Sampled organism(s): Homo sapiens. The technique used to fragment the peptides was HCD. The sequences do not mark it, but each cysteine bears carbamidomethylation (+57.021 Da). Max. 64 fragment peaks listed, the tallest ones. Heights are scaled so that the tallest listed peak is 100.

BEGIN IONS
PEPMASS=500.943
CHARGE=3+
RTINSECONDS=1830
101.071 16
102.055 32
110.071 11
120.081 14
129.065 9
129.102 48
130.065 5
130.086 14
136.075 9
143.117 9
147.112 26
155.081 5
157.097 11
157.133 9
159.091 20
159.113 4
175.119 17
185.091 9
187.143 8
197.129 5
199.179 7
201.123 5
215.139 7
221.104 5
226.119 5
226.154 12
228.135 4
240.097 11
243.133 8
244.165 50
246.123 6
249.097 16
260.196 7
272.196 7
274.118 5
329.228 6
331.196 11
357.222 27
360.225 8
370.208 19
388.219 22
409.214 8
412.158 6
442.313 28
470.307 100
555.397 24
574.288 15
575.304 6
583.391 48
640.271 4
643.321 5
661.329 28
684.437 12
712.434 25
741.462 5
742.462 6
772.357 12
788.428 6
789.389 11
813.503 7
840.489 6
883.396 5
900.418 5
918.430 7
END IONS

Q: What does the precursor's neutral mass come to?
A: Evaluating 3 × (m/z − 1.00728) gives 1499.807 Da.

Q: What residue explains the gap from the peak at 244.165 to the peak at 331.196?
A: The peaks are 87.031 apart, matching serine (S) with residue mass 87.032.

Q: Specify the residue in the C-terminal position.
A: Lysine [K].

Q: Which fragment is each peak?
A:
147.112 y(1)+ +K
244.165 y(2)+ +P
331.196 y(3)+ +S
388.219 y(4)+ +G
661.329 y(6)+ +SW
789.389 y(7)+ +Q
918.430 y(8)+ +E
357.222 b(3)+ +RTV
470.307 b(4)+ +I
583.391 b(5)+ +I
712.434 b(6)+ +E
840.489 b(7)+ +Q
129.102 y(1)-H2O+
130.086 y(1)-NH3+
226.154 y(2)-H2O+
157.097 y(3)-H2O++
370.208 y(4)-H2O+
643.321 y(6)-H2O+
772.357 y(7)-NH3+
900.418 y(8)-H2O+
329.228 a(3)+
442.313 a(4)+
555.397 a(5)+
684.437 a(6)+
185.091 internal SP
201.123 internal TV
215.139 internal IE-CO
243.133 internal IE
246.123 internal SW-CO
274.118 internal SW
101.071 immonium Q
102.055 immonium E
159.091 immonium W

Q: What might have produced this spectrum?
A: {"RTVIIEQSWGSPK": "99%"}

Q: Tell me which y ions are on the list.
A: y1, y2, y3, y4, y6, y7 and y8.

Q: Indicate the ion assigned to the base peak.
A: At m/z 470.307: b(4)+, corresponding to the first 4 residues (RTVI), charge 1+.

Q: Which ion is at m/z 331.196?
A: The peak at m/z 331.196 comes from y(3)+, that is, the last 3 residues (SPK), charge 1+.